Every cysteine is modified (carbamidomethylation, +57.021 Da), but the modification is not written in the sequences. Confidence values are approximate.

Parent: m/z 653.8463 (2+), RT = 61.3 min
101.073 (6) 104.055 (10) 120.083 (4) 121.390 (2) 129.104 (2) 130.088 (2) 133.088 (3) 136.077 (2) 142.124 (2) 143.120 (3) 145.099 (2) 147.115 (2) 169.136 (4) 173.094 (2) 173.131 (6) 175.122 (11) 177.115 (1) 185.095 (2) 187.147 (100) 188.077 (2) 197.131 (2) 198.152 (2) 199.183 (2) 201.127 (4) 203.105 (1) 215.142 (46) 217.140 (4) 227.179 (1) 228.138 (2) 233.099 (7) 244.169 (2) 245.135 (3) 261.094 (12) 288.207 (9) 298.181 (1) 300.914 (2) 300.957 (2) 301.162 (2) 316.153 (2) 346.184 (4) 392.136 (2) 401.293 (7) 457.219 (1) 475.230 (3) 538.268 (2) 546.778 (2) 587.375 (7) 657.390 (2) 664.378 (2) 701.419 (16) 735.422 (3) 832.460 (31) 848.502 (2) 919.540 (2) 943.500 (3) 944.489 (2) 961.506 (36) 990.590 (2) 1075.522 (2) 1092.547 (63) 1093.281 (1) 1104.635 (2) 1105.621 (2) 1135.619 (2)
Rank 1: TLMEMNWLLR (secure)
PTMs: none
Molecular formula: C58H95N15O15S2
Calculated mass: 1305.6573 Da
Share of listed intensity explained: 81%
Bond coverage: 8 of 9
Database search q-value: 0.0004
Precursor neutral mass: 1305.678 Da
Order taken from the database: T1-L2
Ion assignments: imm M at 104.055, y1 at 175.122, a2 at 187.147, b2-H2O at 197.131, internal LL-CO at 199.183, b2 at 215.142, internal LM-CO at 217.140, internal LL at 227.179, internal ME-CO at 233.099, internal LM at 245.135, internal ME at 261.094, y2 at 288.207, b3 at 346.184, internal MEM at 392.136, y3 at 401.293, b4-H2O at 457.219, b4 at 475.230, y8-NH3++ at 538.268, y8++ at 546.778, y4 at 587.375, y5 at 701.419, y6 at 832.460, y7-H2O at 943.500, y7 at 961.506, y8-NH3 at 1075.522, y8 at 1092.547

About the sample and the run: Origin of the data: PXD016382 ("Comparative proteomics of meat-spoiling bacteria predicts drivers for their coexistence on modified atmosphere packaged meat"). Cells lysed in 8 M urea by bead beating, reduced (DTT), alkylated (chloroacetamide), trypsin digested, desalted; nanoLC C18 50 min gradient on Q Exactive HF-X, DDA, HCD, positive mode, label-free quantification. Sample details: material: bacterial cells; medium: meat simulation medium; time: exponential growth phase. Proteins were digested with trypsin. The instrument was Q Exactive HF-X, and the fragmentation method was HCD.